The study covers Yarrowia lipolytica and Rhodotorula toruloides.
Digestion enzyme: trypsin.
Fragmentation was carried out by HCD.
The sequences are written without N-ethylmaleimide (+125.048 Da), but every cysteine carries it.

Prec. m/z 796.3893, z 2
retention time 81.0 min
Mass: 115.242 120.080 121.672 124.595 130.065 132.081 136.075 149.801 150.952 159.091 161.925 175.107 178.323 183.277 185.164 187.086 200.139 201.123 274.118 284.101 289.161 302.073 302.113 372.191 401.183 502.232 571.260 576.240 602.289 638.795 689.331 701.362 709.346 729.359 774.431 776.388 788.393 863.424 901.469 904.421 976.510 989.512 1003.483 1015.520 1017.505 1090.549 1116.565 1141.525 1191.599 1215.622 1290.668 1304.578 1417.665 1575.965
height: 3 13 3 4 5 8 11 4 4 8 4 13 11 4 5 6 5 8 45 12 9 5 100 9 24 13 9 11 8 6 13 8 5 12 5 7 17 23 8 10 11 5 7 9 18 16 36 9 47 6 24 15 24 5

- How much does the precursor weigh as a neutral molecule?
  1590.764 Da, i.e. (m/z − 1.00728) × 2.

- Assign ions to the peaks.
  {"y2": 175.107, "y7": 776.388, "y8": 863.424, "y9": 976.510, "y10": 1090.549, "y11": 1191.599, "y12": 1290.668, "b2": 302.113, "b3": 401.183, "b4": 502.232, "b6": 729.359, "b10": 1141.525, "b10++": 571.260, "b11": 1304.578, "b12": 1417.665, "b12++": 709.346, "b2-H2O": 284.101, "a2": 274.118, "a6": 701.362, "int(VT)": 201.123, "immonium Y": 136.075, "immonium W": 159.091}

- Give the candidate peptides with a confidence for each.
  DWVTNLSSTHYLVG
Assignment confidence: very high, 99%
Not ruled out: none found